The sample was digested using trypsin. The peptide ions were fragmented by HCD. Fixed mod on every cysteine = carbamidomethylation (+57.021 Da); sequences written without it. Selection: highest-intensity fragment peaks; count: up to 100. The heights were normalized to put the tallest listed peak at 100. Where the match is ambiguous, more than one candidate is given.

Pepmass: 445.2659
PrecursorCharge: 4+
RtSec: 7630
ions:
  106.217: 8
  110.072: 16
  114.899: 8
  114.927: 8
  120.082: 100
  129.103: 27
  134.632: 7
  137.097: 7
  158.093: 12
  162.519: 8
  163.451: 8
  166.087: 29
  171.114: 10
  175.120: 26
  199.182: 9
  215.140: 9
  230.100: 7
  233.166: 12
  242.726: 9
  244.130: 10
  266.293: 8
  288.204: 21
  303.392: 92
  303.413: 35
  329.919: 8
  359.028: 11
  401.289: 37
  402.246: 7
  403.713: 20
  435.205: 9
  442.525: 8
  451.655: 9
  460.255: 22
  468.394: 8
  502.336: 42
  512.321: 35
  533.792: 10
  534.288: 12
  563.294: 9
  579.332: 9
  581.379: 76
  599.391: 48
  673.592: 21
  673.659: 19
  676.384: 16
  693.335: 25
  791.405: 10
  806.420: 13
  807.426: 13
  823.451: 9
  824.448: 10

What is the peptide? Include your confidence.
1) KDPNTHLIFLPTLLR - 0.99

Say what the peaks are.
175.120  y1+
288.204  y2+
401.289  y3+
502.336  y4+
599.391  y5+
244.130  b2+
693.335  b6+
806.420  b7+
403.713  b7++
460.255  b8++
533.792  b9++
158.093  y1-NH3+
581.379  y5-H2O+
215.140  internal-TL
563.294  internal-PNTHL
676.384  internal-PNTHLI
110.072  Imm-H
120.082  Imm-F
807.426  b7+ M+1

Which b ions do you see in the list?
b2, b6, b7, b8 and b9.

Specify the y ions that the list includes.
y1, y2, y3, y4 and y5.

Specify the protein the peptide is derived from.
Thioredoxin domain-containing protein 17 (cl, Q9VMQ9), residues 86 to 100.

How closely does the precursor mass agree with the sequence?
Referenced to the computed m/z of 445.2635, the error is +5.3 ppm.